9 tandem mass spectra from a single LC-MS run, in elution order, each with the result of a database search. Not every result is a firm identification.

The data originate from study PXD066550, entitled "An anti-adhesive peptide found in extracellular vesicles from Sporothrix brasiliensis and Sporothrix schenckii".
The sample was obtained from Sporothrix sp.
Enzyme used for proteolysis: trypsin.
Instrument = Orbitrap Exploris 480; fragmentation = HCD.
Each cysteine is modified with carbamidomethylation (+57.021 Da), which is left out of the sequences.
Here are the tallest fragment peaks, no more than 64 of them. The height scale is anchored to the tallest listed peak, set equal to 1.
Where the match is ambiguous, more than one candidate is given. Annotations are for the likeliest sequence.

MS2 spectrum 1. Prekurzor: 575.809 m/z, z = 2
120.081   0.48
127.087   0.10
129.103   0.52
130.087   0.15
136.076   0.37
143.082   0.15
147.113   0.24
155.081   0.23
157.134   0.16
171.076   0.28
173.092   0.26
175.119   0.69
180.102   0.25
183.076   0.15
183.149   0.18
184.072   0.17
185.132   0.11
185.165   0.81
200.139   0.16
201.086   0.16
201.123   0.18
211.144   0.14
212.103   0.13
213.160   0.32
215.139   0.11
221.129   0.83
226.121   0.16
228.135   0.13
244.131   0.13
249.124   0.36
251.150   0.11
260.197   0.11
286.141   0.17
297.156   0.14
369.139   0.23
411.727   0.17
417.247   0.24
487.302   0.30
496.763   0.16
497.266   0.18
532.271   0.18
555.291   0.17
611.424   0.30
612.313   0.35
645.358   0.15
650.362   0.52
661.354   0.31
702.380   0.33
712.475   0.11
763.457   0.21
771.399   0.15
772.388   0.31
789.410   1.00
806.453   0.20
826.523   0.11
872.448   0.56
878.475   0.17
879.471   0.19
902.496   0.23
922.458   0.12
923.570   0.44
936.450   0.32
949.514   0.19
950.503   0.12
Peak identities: 147.113 = y1, 260.197 = y2, 661.354 = y7, 789.410 = y8, 902.496 = y9, 249.124 = b2, 129.103 = y1-H2O, 130.087 = y1-NH3, 771.399 = y8-H2O, 772.388 = y8-NH3, 221.129 = a2, 120.081 = imm. F
Proposed sequence: TFLQGTGGELK, fairly confident, 90%
Looks chimeric with: VLM[+15.9949]SGLDLER (2+), giving 175.119 = y1, 213.160 = b2, 417.247 = y3, 532.271 = y4, 645.358 = y5, 702.380 = y6, 936.450 = y8

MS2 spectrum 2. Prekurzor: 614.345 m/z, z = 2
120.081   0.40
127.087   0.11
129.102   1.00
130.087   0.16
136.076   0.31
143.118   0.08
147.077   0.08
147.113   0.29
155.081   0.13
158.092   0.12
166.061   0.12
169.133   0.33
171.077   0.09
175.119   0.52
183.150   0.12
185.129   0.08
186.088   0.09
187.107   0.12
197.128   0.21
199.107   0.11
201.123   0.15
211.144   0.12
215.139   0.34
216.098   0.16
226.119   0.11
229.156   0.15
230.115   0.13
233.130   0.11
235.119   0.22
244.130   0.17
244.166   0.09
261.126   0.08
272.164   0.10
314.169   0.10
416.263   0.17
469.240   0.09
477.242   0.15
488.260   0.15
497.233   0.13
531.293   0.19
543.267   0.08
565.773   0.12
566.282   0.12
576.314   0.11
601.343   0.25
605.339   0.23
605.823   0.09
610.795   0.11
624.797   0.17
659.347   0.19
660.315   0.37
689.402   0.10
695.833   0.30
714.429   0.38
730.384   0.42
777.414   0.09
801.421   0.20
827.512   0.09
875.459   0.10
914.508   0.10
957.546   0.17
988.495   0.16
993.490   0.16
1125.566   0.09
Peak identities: 488.260 = y5, 601.343 = y6, 714.429 = y7, 827.512 = y8, 186.088 = b2, 497.233 = b5-NH3, 158.092 = a2, 605.339 = p-H2O^2
Proposed sequence: QGTNILLNAGRA, fairly confident, 90%

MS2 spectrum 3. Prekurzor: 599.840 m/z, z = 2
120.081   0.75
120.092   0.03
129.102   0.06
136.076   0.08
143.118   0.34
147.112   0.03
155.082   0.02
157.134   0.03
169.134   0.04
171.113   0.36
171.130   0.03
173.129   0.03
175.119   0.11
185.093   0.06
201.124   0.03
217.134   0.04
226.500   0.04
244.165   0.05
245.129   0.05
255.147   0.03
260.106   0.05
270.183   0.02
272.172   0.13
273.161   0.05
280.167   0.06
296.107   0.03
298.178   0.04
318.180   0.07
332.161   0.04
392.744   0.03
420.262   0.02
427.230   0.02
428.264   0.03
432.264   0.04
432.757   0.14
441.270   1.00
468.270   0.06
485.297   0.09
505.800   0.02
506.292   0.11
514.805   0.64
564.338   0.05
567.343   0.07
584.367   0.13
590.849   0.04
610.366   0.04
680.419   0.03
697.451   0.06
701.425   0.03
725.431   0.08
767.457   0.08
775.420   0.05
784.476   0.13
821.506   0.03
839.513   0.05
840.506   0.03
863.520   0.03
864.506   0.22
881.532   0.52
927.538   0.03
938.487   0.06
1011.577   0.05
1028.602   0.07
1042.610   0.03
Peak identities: -
Proposed sequence: unassigned

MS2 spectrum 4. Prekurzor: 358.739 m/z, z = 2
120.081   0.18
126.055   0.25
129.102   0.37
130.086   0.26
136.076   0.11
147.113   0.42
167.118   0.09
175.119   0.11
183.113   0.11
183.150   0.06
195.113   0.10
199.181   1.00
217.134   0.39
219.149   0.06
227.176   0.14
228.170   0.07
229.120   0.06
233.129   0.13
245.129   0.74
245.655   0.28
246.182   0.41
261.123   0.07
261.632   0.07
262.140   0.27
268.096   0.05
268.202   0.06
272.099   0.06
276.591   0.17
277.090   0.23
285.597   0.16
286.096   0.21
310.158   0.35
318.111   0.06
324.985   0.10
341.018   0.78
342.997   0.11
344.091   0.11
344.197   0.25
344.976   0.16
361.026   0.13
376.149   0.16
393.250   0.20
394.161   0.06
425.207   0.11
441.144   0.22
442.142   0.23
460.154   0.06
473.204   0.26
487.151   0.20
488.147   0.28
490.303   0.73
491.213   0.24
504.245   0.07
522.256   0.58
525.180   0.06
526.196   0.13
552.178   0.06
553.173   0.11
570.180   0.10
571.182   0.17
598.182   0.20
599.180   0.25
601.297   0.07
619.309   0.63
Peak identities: -
Proposed sequence: unknown

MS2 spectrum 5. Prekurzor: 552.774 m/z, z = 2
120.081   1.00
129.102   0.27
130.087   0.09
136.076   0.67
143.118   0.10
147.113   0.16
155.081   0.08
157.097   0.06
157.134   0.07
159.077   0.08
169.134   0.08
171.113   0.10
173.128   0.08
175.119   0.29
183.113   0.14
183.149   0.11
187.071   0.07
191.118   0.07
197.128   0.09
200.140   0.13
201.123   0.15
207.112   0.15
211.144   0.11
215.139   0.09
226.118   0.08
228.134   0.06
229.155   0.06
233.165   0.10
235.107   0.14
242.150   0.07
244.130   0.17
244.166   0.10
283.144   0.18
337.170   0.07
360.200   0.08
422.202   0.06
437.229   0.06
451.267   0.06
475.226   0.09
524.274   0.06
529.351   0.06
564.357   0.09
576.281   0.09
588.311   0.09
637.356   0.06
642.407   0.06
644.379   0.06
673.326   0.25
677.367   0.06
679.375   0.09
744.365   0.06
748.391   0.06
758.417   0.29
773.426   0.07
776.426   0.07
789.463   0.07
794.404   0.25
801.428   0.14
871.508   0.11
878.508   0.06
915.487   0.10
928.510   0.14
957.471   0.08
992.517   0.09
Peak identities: 175.119 = y1, 451.267 = y3, 564.357 = y4, 679.375 = y5, 794.404 = y6, 957.471 = y7, 283.144 = a2, 120.081 = imm. F, 136.076 = imm. Y
Proposed sequence: FYDDIIYR, fairly confident, 95%

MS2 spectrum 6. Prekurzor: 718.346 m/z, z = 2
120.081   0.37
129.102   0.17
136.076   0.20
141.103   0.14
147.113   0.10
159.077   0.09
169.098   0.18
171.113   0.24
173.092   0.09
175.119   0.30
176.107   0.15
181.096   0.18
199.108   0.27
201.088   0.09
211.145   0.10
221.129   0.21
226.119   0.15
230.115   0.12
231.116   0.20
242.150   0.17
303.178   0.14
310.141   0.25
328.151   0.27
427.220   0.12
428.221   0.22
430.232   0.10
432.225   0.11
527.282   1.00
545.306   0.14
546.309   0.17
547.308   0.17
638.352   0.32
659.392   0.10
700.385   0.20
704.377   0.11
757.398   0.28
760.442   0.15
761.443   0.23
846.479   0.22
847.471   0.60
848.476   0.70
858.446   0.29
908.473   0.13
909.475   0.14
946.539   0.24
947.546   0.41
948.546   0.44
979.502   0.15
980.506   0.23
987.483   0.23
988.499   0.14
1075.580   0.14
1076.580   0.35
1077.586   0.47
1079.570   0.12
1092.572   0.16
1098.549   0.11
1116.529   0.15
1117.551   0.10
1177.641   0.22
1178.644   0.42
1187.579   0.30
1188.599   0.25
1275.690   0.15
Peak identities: 175.119 = y1, 700.385 = y5, 757.398 = y6, 858.446 = y7, 987.483 = y8, 1116.529 = y9, 1187.579 = y10, 231.116 = b2-H2O, 221.129 = a2, 120.081 = imm. F
Proposed sequence: FTAEETGPEIWR, fairly confident, 95%

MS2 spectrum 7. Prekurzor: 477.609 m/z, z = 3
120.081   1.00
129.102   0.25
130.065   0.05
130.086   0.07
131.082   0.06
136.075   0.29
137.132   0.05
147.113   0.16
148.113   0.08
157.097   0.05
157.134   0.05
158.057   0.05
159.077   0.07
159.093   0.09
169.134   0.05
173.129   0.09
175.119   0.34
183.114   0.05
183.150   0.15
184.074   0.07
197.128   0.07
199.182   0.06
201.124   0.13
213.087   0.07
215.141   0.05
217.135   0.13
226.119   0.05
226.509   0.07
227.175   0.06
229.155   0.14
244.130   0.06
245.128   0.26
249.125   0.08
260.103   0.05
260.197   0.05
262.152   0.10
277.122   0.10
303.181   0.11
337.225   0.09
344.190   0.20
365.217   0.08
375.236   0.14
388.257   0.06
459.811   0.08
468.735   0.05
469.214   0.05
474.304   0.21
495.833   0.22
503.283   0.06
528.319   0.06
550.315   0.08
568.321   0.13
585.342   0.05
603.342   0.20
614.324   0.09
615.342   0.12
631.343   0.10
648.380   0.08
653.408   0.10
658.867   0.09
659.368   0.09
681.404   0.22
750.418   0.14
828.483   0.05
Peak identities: 175.119 = y1, 262.152 = y2, 375.236 = y3, 474.304 = y4, 603.342 = y5, 750.418 = y6, 568.321 = b5, 681.404 = b6, 828.483 = b7, 585.342 = b10^2, 245.128 = y2-NH3, 550.315 = b5-H2O, 653.408 = a6, 120.081 = imm. F
Proposed sequence: NRLPSLFEVLSR, fairly confident, 95%

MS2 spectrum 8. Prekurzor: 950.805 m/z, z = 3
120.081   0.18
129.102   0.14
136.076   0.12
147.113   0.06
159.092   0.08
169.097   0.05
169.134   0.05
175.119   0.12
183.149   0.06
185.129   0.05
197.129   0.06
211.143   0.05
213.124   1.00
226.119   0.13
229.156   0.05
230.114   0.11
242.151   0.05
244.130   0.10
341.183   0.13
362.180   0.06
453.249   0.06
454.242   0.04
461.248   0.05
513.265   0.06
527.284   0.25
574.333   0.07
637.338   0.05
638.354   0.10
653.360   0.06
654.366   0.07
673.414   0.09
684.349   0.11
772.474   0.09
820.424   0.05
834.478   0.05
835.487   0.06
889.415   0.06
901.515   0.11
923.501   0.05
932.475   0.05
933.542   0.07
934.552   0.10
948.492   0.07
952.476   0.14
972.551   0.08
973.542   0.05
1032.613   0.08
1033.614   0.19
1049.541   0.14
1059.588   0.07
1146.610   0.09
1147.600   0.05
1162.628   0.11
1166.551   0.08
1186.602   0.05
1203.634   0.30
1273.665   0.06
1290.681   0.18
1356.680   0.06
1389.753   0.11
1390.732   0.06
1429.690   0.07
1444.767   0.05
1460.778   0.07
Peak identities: 175.119 = y1, 461.248 = y4, 574.333 = y5, 772.474 = y7, 901.515 = y8, 972.551 = y9, 1059.588 = y10, 1146.610 = y11, 1203.634 = y12, 889.415 = b8, 1186.602 = y12-NH3, 129.102 = a2, 244.130 = a3, 242.151 = int AIG, 120.081 = imm. F, 159.092 = imm. W
Proposed sequence: VGDSEWSKPQSFDAIGSSAEVVLQSAR, fairly confident, 90%

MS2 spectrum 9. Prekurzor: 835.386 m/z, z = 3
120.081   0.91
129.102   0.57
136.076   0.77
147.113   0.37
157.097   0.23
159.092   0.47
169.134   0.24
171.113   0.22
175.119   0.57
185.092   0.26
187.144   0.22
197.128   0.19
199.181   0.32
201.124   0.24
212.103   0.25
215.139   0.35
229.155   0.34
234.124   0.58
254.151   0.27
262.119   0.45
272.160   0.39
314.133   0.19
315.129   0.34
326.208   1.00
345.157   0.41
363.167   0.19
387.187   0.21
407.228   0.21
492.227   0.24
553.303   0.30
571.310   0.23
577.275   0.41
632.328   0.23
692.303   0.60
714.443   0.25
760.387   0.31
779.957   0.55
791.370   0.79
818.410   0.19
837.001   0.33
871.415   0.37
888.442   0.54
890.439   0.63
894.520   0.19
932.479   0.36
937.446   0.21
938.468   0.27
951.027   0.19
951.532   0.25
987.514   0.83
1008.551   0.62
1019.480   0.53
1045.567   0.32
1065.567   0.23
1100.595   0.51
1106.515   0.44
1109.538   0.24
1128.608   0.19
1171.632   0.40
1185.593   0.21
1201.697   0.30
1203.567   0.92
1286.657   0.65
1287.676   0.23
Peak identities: 175.119 = y1, 577.275 = y4, 692.303 = y5, 791.370 = y6, 890.439 = y7, 1019.480 = y8, 1106.515 = y9, 1203.567 = y10, 262.119 = b2, 363.167 = b3, 387.187 = y6-H2O^2, 345.157 = b3-H2O, 492.227 = b4-H2O, 234.124 = a2, 314.133 = int PSE, 120.081 = imm. F, 136.076 = imm. Y
Proposed sequence: NFTFYQGDITNPSEVVDCLER, confident, 99%